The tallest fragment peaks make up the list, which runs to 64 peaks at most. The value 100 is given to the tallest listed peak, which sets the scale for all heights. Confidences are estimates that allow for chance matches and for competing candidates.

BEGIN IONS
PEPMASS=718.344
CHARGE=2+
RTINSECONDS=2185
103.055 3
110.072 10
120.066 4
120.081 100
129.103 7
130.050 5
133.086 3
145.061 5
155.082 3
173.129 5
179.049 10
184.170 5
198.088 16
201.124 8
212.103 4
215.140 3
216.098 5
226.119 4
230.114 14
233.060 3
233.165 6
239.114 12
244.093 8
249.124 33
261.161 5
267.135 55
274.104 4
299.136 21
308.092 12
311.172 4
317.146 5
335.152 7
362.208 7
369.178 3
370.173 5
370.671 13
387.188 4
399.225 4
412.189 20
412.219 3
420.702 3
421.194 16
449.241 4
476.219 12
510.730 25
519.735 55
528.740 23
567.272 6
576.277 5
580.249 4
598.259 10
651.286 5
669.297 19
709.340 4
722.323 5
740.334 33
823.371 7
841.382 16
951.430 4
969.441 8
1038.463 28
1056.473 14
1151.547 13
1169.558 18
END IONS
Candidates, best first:
* HTGSSGAAATQSLFT [0.99]
PTMs: none
Elemental formula: C60H94N18O23
Cleavages seen: 9 of 14
Taxon: Mus musculus
Order not shown by the fragments: H1-T2, G3-A7
Matched peaks: 120.066 -> y1+, 267.135 -> y2+, 239.114 -> b2+, 598.259 -> b7+, 669.297 -> b8+, 335.152 -> b8++, 740.334 -> b9+, 370.671 -> b9++, 841.382 -> b10+, 421.194 -> b10++, 969.441 -> b11+, 1056.473 -> b12+, 528.740 -> b12++, 1169.558 -> b13+, 249.124 -> y2-H2O+, 362.208 -> y3-H2O+, 449.241 -> y4-H2O+, 580.249 -> b7-H2O+, 651.286 -> b8-H2O+, 722.323 -> b9-H2O+, 823.371 -> b10-H2O+, 412.189 -> b10-H2O++, 951.430 -> b11-H2O+, 476.219 -> b11-H2O++, 1038.463 -> b12-H2O+, 519.735 -> b12-H2O++, 1151.547 -> b13-H2O+, 576.277 -> b13-H2O++, 709.340 -> prec-H2O++, 145.061 -> int(GS), 173.129 -> int(SL-CO), 198.088 -> int(QS-H2O), 201.124 -> int(SL), 212.103 -> int(TQ-H2O), 216.098 -> int(QS), 230.114 -> int(TQ), 233.165 -> int(LF-CO), 261.161 -> int(LF), 299.136 -> int(TQS-H2O), 317.146 -> int(TQS), 110.072 -> imm H, 120.081 -> imm F

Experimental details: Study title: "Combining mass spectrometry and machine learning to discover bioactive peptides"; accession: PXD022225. The sample material stems from Mus musculus. Experimental condition: material: liver; strain: C57BL/KS; genotype: Lepr db/+; health: lean control; time: age 15 weeks. The peptides went into the measurement without being digested by a protease. Ions fragmented via HCD.